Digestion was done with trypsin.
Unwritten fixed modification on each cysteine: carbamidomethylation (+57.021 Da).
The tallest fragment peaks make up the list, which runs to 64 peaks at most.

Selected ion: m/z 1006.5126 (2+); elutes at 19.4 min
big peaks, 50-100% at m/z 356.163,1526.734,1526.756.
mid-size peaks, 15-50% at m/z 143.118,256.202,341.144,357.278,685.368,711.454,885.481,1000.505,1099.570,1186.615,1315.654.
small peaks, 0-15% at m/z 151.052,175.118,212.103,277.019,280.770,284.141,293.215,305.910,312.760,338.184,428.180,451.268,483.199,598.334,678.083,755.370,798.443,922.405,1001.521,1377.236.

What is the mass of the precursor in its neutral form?
M = (m/z − 1.00728) × 2 = 2011.011 Da.

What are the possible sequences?
CVLLPNESVDSLSFLYR
Posterior probability: 0.99

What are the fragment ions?
- 175.118: y1
- 212.103: internal PN
- 338.184: y2
- 341.144: internal PNE
- 428.180: internal PNES
- 451.268: y3
- 598.334: y4
- 685.368: y5
- 755.370: y13-NH3++
- 798.443: y6
- 885.481: y7
- 1000.505: y8
- 1099.570: y9
- 1186.615: y10
- 1315.654: y11
- 1526.756: y13

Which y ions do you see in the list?
y1, y2, y3, y4, y5, y6, y7, y8, y9, y10, y11 and y13.

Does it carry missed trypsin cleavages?
No, none.

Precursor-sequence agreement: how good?
Since the calculated m/z is 1006.5115, the error works out to +1.1 ppm.

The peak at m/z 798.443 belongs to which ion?
Assignment for m/z 798.443: y6, i.e. the last 6 residues (LSFLYR), charge 1+.